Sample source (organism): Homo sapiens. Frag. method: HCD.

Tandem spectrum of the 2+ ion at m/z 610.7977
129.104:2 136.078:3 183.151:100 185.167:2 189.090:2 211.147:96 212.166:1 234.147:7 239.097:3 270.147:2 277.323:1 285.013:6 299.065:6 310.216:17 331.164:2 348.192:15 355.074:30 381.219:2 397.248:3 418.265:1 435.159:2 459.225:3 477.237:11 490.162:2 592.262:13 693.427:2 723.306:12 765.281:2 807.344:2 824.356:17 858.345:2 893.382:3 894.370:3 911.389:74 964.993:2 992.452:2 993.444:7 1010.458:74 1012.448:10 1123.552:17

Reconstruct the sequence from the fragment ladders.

With a charge of 2+, the precursor at m/z 610.7977 amounts to 1219.581 Da as a neutral molecule.

Reading from the C-terminal end, the y series starts at water plus a proton (19.018):
y2 234.147: +215.129 = a gap consistent with K + S
y3 348.192: +114.045 = N
y4 477.237: +129.045 = E
y5 592.262: +115.025 = D
y6 723.306: +131.044 = M
y7 824.356: +101.050 = T
y8 911.389: +87.033 = S
y9 1010.458: +99.069 = V
y10 1123.552: +113.094 = L/I
From: last y ion; to: whole peptide (MH+); difference: 97.04 = P

b-ion ladder, read starting at the N-terminus, from a single proton (1.007):
b2 211.147: +210.140 = a gap consistent with L/I + P
b3 310.216: +99.069 = V
b4 397.248: +87.032 = S

Together the steps give PLVSTMDEN{215.129}, with each open stretch written as its mass. Any L could be I.

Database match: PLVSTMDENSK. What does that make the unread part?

- SK: calculated 215.127, observed 215.129
The whole peptide comes to 1219.575 Da, against 1219.581 measured.

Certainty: very high, 99%
Peak identities: 129.104: y1-H2O; 183.151: a2; 189.090: internal ST; 211.147: b2; 234.147: y2; 310.216: b3; 331.164: y3-NH3; 348.192: y3; 397.248: b4; 435.159: internal STMD; 459.225: y4-H2O; 477.237: y4; 592.262: y5; 723.306: y6; 824.356: y7; 893.382: y8-H2O; 894.370: y8-NH3; 911.389: y8; 992.452: y9-H2O; 1010.458: y9; 1123.552: y10